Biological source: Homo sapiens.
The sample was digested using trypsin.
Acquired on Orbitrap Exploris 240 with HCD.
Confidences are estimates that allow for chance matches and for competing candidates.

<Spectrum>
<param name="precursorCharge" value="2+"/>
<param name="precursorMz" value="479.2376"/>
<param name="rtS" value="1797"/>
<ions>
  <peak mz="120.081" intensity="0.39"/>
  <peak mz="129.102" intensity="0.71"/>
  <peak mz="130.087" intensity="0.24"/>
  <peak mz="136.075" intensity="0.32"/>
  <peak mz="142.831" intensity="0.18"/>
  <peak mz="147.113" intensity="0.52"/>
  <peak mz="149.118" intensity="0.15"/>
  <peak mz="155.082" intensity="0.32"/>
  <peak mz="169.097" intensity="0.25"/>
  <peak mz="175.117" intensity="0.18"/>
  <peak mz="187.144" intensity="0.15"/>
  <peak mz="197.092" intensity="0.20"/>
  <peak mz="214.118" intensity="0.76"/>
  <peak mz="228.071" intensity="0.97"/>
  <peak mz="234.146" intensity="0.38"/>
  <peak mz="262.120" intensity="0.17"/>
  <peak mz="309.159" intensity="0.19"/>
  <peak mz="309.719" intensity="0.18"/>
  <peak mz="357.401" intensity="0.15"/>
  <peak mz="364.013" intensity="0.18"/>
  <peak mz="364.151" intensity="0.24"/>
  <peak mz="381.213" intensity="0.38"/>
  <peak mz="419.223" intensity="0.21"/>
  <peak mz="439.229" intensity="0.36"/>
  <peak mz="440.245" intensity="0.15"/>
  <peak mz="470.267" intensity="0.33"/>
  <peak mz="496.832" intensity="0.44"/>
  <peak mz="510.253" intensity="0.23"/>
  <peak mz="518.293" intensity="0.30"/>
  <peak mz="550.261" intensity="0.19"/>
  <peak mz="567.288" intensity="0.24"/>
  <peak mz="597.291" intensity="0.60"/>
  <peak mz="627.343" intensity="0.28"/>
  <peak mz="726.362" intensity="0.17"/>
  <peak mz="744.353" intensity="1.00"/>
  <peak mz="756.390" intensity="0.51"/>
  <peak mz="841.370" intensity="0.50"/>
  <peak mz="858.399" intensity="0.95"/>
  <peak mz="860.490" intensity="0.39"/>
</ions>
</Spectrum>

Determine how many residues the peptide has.
The peptide is 8 residues long.

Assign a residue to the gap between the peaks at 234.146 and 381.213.
Here the gap is 147.067, a match for phenylalanine (F) with its residue mass of 147.068.

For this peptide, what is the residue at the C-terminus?
The residue is lysine (K).

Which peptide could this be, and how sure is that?
VNFSEFSK, probability 99%

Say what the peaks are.
120.081: imm(F)
129.102: y1-H2O
130.087: y1-NH3
147.113: y1
197.092: b2-NH3
214.118: b2
234.146: y2
262.120: int(NF)
364.151: int(FSE)
381.213: y3
510.253: y4
597.291: y5
744.353: y6
841.370: y7-NH3
858.399: y7

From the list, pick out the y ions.
y1, y2, y3, y4, y5, y6 and y7.

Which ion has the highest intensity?
m/z 744.353 is y6: the last 6 residues (FSEFSK), charge 1+.

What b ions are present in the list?
b2.